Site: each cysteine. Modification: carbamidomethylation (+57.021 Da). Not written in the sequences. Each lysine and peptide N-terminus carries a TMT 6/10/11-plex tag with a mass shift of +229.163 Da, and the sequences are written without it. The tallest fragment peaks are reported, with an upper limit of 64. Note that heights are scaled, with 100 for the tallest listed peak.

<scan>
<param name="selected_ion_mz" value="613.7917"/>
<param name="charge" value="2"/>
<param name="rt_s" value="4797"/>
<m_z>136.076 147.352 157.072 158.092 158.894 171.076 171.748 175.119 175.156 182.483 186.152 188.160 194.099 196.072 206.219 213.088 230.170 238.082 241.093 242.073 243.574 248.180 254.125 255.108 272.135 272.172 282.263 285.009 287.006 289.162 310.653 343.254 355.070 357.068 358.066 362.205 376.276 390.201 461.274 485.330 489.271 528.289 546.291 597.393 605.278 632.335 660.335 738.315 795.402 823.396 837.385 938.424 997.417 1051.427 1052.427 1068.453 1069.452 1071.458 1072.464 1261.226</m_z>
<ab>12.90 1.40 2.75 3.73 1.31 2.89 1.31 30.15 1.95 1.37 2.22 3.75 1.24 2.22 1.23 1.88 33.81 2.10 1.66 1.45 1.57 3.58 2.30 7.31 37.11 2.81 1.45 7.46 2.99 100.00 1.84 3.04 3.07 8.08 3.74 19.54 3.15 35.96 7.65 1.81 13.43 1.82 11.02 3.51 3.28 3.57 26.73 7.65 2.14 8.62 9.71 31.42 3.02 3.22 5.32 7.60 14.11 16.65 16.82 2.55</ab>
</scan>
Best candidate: CVGNYDNR [99%]
Molecular formula: C47[13C]4H80N15[15N]O17S; Calculated monoisotopic mass: 1225.5713 Da; Mass error: -2.0 ppm; Share of listed intensity explained: 71%; Bonds covered: 7 of 7; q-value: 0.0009; From protein: cAMP-dependent protein kinase type II-beta regulatory subunit (PRKAR2B, P31323); Organism: Homo sapiens; Order not shown by the fragments: none
Identified fragments: imm(Y) = 136.076 | y1-17 = 158.092 | y1 = 175.119 | intact tag = 230.170 | y2-17 = 272.135 | y2 = 289.162 | a1 = 362.205 | b1 = 390.201 | a2 = 461.274 | b2 = 489.271 | b3 = 546.291 | p-17^2+ = 605.278 | a4 = 632.335 | b4 = 660.335 | y6 = 738.315 | a5 = 795.402 | b5 = 823.396 | y7 = 837.385 | b6 = 938.424

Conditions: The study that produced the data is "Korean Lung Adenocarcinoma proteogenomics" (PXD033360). Sample organism: Homo sapiens. The sample: material: lung tissue; clinical group: never-smoker lung adenocarcinoma without EGFR or ALK alteration; extract: tryptic peptides, high-pH reversed-phase fraction, global proteome; fraction: 2. For digestion, trypsin was used. The spectra come from Q Exactive, and fragmentation was by HCD.